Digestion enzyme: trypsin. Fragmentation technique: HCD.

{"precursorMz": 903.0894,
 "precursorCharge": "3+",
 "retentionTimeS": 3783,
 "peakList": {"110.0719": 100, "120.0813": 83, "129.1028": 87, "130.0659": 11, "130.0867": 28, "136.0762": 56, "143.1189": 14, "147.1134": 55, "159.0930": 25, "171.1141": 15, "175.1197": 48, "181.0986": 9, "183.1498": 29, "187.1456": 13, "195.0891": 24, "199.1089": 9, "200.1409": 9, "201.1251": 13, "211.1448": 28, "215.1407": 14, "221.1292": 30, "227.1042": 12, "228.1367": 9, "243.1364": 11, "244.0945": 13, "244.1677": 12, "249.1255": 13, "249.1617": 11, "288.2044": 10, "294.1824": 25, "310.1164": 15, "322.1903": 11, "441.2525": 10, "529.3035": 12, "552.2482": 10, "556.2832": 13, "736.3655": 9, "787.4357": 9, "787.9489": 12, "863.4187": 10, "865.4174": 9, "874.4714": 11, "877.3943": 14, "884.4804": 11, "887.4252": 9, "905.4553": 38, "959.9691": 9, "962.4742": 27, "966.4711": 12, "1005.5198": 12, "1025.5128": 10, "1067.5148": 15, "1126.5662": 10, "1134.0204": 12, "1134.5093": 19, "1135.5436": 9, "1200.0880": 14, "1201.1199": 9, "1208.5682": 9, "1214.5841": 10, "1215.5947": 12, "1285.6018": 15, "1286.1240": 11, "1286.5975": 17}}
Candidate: HGDIEMGIQRPMDSGELGLDDFFK, very likely, 90%
Modified residues: none; Elemental formula: C117H179N31O39S2; Error: +1.7 ppm; Observed mass: 2706.246 Da; Residues the ladder does not order: I4-E5, M6-E16, L17-D20
Labelled peaks: {"110.0719": "immonium H", "129.1028": "y1-H2O", "120.0813": "immonium F", "147.1134": "y1", "221.1292": "y3(2+)", "130.0867": "y1-NH3", "294.1824": "y2", "195.0891": "b2", "1134.5093": "y20-NH3(2+)", "1285.6018": "y23(2+)", "1067.5148": "b20-H2O(2+)", "310.1164": "b3", "877.3943": "b16(2+)", "556.2832": "y4", "1134.0204": "b21(2+)", "552.2482": "b5", "441.2525": "y3"}